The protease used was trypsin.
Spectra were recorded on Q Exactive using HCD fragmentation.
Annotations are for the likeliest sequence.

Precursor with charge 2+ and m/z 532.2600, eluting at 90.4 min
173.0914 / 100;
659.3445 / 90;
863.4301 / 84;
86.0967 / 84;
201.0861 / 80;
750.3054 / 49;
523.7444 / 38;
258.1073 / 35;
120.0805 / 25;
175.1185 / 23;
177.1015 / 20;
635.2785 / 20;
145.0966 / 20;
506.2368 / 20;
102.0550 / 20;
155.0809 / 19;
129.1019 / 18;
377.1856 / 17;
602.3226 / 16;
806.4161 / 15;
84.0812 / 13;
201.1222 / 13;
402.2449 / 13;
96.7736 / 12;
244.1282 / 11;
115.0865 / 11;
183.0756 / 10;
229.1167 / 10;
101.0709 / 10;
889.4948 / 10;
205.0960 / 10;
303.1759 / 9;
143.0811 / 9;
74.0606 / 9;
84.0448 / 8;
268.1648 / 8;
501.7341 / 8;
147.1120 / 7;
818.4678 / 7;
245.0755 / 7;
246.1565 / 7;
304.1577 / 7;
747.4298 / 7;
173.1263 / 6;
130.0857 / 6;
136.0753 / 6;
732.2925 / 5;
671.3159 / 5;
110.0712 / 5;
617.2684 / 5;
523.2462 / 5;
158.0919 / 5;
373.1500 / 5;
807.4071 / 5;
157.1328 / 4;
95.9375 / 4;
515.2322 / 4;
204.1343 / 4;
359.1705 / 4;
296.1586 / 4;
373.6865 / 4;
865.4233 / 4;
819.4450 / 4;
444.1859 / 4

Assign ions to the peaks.
175.1185 y1 +R
303.1759 y2 +Q
402.2449 y3 +V
602.3226 y5 +AE
659.3445 y6 +G
806.4161 y7 +F
863.4301 y8 +G
201.0861 b2 +AE
258.1073 b3 +G
158.0919 y1-NH3
183.0756 b2-H2O
444.1859 b5-H2O
173.0914 a2
523.7444 parent-NH3 2+
177.1015 internal GF-CO
201.1222 internal EV-CO
205.0960 internal GF
229.1167 internal EV
84.0448 imm. E-H2O
101.0709 imm. Q
102.0550 imm. E
120.0805 imm. F

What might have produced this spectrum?
AEGFGAEVQR, 99%

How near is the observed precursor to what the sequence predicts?
We calculate m/z 532.2620, so the error is -3.7 ppm.

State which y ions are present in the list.
y1, y2, y3, y5, y6, y7 and y8.

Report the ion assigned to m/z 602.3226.
You are looking at y5 at m/z 602.3226, which corresponds to the last 5 residues (AEVQR), charge 1+.